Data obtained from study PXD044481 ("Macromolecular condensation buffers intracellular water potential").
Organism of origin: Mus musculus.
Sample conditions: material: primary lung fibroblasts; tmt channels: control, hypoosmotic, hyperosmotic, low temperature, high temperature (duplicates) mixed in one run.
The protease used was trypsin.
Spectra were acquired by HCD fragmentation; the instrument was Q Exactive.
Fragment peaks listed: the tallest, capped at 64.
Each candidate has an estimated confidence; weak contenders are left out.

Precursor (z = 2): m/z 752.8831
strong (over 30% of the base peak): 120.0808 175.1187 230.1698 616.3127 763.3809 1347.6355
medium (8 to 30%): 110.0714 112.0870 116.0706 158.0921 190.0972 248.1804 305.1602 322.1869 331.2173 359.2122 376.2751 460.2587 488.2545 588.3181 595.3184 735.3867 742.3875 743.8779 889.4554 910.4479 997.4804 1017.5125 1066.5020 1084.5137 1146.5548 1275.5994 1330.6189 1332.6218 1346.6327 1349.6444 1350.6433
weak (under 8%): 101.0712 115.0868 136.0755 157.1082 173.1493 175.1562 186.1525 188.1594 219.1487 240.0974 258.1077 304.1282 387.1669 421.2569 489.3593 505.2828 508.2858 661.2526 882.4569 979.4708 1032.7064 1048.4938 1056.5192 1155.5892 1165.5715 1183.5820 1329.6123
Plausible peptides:
#1 (+229.16)-EEQFFSSVFR | very strong
Modified residues: a TMT 6/10/11-plex tag on the N-terminus | Monoisotopic mass: 1503.7561 Da | Mass error: -2.9 ppm | Share of listed intensity explained: 71% | Backbone bonds with an ion: 9 of 9 | Organism: Mus musculus | Measured neutral mass: 1503.752 Da | Residues the ladder does not order: none
Explained peaks:
mz,ion
101.0712,Imm-Q
112.0870,Imm-R-NH3
120.0808,Imm-F
157.1082,y_1-H2O
158.0921,y_1-NH3
175.1187,y_1
230.1698,whole tag
240.0974,int(EQ-H2O)
258.1077,int(EQ)
305.1602,y_2-NH3
322.1869,y_2
331.2173,a_1
359.2122,b_1
421.2569,y_3
460.2587,a_2
488.2545,b_2
508.2858,y_4
588.3181,a_3
595.3184,y_5
616.3127,b_3
735.3867,a_4
742.3875,y_6
743.8779,precursor-H2O^2+
763.3809,b_4
882.4569,a_5
889.4554,y_7
910.4479,b_5
979.4708,b_6-H2O
997.4804,b_6
1017.5125,y_8
1056.5192,a_7
1066.5020,b_7-H2O
1084.5137,b_7
1146.5548,y_9
1155.5892,a_8
1165.5715,b_8-H2O
1183.5820,b_8